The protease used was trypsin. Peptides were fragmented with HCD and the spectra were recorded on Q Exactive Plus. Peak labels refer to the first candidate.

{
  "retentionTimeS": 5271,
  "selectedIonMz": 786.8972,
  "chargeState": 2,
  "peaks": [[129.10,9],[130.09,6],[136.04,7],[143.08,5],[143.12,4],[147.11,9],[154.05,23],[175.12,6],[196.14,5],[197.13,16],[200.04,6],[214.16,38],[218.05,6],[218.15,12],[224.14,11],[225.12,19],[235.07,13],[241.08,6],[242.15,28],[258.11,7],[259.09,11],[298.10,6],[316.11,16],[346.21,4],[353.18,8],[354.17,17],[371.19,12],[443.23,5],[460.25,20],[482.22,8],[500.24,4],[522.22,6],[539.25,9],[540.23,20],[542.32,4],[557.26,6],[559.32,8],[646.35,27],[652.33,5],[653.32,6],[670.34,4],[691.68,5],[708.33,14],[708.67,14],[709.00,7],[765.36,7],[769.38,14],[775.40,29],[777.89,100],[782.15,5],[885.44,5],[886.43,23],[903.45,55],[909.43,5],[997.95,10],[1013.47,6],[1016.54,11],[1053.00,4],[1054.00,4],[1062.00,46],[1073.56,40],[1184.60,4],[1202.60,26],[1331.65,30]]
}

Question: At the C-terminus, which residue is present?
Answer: Lysine, written K.

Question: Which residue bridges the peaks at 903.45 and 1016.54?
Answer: With a residue mass of 113.08, leucine or isoleucine (L/I) matches the gap of 113.09.

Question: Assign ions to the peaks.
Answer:
y1-H2O: 129.10
y1-NH3: 130.09
y1: 147.11
a2: 214.16
y2: 218.15
b2-H2O: 224.14
b2-NH3: 225.12
int EE-H2O: 241.08
b2: 242.15
int QE: 258.11
int EE: 259.09
int EEG-H2O: 298.10
int EEG: 316.11
y3: 346.21
b3-H2O: 353.18
b3-NH3: 354.17
b3: 371.19
y4-NH3: 443.23
y4: 460.25
b4-H2O: 482.22
b4: 500.24
b5-H2O: 539.25
b5-NH3: 540.23
b5: 557.26
y5: 559.32
y6: 646.35
b6-H2O: 652.33
b6-NH3: 653.32
b6: 670.34
y7: 775.40
parent-H2O++: 777.89
y8-H2O: 885.44
y8-NH3: 886.43
y8: 903.45
b8-H2O: 909.43
y9: 1016.54
y10: 1073.56
y11-H2O: 1184.60
y11: 1202.60
y12: 1331.65

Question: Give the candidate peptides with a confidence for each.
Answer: QLEEGIQESVNQAK
Chance of being right: 0.99

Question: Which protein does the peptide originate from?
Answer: Structural maintenance of chromosomes protein 5 (SMC5, Q7YU66), residues 850 to 863.

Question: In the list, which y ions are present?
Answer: y1, y2, y3, y4, y5, y6, y7, y8, y9, y10, y11 and y12.

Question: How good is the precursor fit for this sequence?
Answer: The expected m/z is 786.8968, making the error +0.5 ppm.